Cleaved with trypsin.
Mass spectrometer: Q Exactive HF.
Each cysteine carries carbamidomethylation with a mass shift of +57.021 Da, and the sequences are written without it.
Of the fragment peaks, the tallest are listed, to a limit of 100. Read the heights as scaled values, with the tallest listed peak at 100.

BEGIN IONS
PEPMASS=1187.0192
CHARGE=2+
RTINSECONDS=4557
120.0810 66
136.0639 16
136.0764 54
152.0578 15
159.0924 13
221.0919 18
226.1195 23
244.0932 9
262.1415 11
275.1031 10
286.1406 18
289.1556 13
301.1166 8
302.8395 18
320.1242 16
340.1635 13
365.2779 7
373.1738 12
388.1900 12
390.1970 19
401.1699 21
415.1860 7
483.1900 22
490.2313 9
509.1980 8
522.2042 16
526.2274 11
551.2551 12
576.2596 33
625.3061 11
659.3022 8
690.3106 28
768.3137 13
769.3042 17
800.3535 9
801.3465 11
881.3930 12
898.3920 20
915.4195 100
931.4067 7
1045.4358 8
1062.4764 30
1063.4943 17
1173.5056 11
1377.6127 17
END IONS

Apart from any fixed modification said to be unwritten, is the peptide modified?
No, none to report.

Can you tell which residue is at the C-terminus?
Residue: lysine (K).

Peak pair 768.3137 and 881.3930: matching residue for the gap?
Subtraction gives 113.0793, which matches the residue mass of leucine or isoleucine (L/I) (113.0841).

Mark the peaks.
120.0810 Imm-F
136.0764 Imm-Y
159.0924 Imm-W
221.0919 b2
226.1195 int. PQ
244.0932 int. QD
262.1415 y2
286.1406 int. DGL
301.1166 int. NGE
320.1242 int. GFD
340.1635 a3
373.1738 y3-NH3
390.1970 y3
483.1900 b4
522.2042 b5-H2O
526.2274 int. PQNGE
576.2596 y5
690.3106 y6
768.3137 b7
800.3535 y7-H2O
801.3465 y7-NH3
881.3930 b8
898.3920 y8-NH3
915.4195 y8
1062.4764 y9
1173.5056 y10-H2O
1377.6127 y11

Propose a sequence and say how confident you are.
1) YGFDGLDIDWEFPQNGEQDK (high)

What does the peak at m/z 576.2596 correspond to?
m/z 576.2596 is y5: the last 5 residues (GEQDK), charge 1+.